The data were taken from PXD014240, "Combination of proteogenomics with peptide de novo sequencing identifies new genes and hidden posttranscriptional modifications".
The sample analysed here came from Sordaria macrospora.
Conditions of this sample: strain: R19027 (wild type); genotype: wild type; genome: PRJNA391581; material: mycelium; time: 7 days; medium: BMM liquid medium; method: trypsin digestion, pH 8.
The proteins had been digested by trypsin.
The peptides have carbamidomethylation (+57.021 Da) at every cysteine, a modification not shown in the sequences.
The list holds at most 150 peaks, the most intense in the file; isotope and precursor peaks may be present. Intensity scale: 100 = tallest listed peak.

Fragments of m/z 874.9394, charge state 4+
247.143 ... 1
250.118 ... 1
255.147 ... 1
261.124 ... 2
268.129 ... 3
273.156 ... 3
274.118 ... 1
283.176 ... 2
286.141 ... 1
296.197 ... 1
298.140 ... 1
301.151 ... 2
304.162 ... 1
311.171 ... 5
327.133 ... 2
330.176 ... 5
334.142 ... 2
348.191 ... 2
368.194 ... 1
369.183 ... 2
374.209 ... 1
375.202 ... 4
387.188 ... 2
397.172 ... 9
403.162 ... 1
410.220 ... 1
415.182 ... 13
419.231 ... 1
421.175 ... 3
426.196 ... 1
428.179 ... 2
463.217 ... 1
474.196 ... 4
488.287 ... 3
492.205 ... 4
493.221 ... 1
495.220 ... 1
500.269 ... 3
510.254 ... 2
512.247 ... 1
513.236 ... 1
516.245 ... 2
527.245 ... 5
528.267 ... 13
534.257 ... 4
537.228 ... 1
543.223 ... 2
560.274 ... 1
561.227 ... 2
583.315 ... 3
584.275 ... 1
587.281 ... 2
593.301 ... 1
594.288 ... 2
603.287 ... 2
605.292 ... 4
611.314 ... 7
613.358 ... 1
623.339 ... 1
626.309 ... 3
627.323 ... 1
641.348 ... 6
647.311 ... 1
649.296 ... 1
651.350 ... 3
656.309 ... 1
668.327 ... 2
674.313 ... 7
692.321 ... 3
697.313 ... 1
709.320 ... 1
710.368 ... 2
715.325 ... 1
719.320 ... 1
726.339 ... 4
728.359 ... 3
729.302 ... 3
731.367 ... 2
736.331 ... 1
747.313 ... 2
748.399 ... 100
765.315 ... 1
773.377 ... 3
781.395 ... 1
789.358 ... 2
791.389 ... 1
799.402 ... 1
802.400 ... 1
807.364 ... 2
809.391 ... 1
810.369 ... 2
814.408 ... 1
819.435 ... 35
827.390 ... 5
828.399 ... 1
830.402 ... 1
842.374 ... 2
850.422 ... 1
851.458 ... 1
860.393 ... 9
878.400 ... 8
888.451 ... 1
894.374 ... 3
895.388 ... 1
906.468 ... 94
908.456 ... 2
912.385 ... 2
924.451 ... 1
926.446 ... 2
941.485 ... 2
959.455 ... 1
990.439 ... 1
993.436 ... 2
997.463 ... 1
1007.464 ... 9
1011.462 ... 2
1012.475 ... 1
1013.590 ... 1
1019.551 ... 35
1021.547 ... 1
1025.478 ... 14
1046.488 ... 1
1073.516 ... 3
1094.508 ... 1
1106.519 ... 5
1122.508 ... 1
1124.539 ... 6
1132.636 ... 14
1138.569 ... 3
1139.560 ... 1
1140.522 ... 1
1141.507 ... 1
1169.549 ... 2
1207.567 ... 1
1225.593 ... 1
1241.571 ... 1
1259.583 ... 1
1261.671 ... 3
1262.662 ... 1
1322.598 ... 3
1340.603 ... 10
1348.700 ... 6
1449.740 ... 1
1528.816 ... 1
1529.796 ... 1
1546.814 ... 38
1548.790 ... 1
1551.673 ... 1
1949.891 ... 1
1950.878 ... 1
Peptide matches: {"ISFADASWFVTDPNVGSGVPTSELISAPYLAER": "99%"}
PTMs: none | Chemical formula: C159H238N38O51 | Precursor mass error: +2.5 ppm | Share of listed intensity explained: 76% | Cleavages seen: 23 of 32 | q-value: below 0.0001 | Protein: Lincomycin-condensing protein lmbA (SMACR_04456, A0A8S8ZUP2) | Species: Sordaria macrospora | Precursor neutral mass: 3495.728 Da | Residues the ladder does not order: I1-F3, P13-V19, E32-R33
Fragment ions: 247.143 is int(FV), 261.124 is int(PY), 268.129 is int(PTS-H2O), 274.118 is int(SW), 286.141 is int(PTS), 301.151 is int(VGSG), 304.162 is y2, 311.171 is int(PNV), 330.176 is b3-H2O, 334.142 is int(FAD), 348.191 is b3, 368.194 is int(PNVG), 374.209 is int(PYL), 375.202 is y3, 410.220 is y7++, 415.182 is int(PTSE), 419.231 is b4, 421.175 is int(SFAD), 426.196 is int(DPNV), 428.179 is int(TDPN), 463.217 is int(FVTD), 488.287 is y4, 512.247 is int(PNVGSG), 516.245 is b5-H2O, 528.267 is int(PTSEL), 534.257 is b5, 587.281 is b6-H2O, 605.292 is b6, 641.348 is int(PTSELI), 651.350 is y5, 674.313 is b7-H2O, 692.321 is b7, 731.367 is y6-NH3, 748.399 is y6, 802.400 is y7-NH3, 819.435 is y7, 860.393 is b8-H2O, 878.400 is b8, 888.451 is y8-H2O, 906.468 is y8, 1007.464 is b9-H2O, 1019.551 is y9, 1021.547 is y20-H2O++, 1025.478 is b9, 1106.519 is b10-H2O, 1124.539 is b10, 1132.636 is y10, 1207.567 is b11-H2O, 1225.593 is b11, 1261.671 is y11, 1322.598 is b12-H2O, 1340.603 is b12, 1348.700 is y12, 1449.740 is y13, 1528.816 is y14-H2O, 1529.796 is y14-NH3, 1546.814 is y14